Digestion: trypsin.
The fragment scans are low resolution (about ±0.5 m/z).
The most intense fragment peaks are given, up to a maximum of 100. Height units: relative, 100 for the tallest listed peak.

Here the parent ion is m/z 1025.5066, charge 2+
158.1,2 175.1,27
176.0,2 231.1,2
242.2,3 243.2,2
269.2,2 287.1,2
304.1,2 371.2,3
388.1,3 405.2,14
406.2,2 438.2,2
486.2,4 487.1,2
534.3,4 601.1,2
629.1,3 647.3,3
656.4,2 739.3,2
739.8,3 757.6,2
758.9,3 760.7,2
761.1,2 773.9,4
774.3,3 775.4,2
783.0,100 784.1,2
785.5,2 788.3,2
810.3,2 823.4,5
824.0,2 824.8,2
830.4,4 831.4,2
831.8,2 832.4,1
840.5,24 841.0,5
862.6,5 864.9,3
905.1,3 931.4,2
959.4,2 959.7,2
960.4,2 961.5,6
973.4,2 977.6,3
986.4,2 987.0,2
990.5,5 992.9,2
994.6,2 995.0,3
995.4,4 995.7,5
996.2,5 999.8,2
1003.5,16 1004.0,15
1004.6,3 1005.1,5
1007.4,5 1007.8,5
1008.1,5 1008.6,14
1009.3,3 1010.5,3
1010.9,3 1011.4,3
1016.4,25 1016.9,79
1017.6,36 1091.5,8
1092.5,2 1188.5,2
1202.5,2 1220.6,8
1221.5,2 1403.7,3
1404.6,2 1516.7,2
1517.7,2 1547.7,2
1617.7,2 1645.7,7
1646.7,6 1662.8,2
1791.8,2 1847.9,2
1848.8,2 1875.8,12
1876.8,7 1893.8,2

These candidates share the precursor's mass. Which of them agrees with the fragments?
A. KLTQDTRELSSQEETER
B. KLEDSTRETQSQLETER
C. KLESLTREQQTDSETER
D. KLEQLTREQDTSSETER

It is B, KLEDSTRETQSQLETER.

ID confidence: 99%
Fragment matches: 175.1: y(1) +R, 304.1: y(2) +E, 405.2: y(3) +T, 534.3: y(4) +E, 647.3: y(5) +L, 990.5: y(8) +QSQ, 1091.5: y(9) +T, 1220.6: y(10) +E, 739.3: y(12)²⁺ +TR, 783.0: y(13)²⁺ +S, 840.5: y(14)²⁺ +D, 905.1: y(15)²⁺ +E, 961.5: y(16)²⁺ +L, 242.2: b(2) +KL, 371.2: b(3) +E, 486.2: b(4) +D, 830.4: b(7) +STR, 1188.5: b(10) +ETQ, 1403.7: b(12) +SQ, 1516.7: b(13) +L, 1645.7: b(14) +E, 1875.8: b(16) +TE, 388.1: y(3)-NH3, 1202.5: y(10)-H2O, 1547.7: y(13)-NH3, 1662.8: y(14)-NH3, 1847.9: a(16), 1016.9: prec-H2O²⁺, 406.2: y(3) iso1, 831.4: b(7) iso1, 1092.5: y(9) iso1, 1221.5: y(10) iso1, 1404.6: b(12) iso1, 1517.7: b(13) iso1, 1646.7: b(14) iso1, 1876.8: b(16) iso1